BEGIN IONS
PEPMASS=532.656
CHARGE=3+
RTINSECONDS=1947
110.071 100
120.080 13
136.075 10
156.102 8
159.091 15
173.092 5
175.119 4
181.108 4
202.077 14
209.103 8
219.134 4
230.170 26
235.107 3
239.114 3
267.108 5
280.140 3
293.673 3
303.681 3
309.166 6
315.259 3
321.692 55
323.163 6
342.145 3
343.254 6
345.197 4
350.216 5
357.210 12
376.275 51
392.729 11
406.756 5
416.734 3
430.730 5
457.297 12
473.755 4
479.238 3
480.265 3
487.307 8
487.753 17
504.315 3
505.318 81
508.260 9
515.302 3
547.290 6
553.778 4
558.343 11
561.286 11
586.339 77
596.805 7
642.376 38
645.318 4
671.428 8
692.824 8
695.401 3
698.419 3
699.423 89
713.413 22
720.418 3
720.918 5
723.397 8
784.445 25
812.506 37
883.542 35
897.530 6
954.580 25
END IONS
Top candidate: (+229.16)-LNELLAAHEK(+229.16) (50%); else (+229.16)-LNELIAAHEK(+229.16) (50%)
Peaks accounted for (first sequence): 110.071 imm H | 181.108 int AH-CO | 209.103 int AH | 230.170 whole tag | 239.114 int HE-CO | 267.108 int HE | 280.140 int AAH | 315.259 a1 | 321.692 y3^2 | 343.254 b1 | 357.210 y4^2 | 376.275 y1 | 392.729 y5^2 | 457.297 b2 | 487.307 y2-H2O | 505.318 y2 | 558.343 a3 | 586.339 b3 | 642.376 y3 | 671.428 a4 | 695.401 y4-H2O | 699.423 b4 | 713.413 y4 | 784.445 y5 | 812.506 b5 | 883.542 b6 | 897.530 y6 | 954.580 b7

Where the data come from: Biological source: Chryseobacterium sp. P567. Sample details: strain: WX1; material: cells; time: 24 h; medium: doxycycline degradation medium. The digesting enzyme was trypsin. Acquired on Orbitrap Exploris 480 with HCD.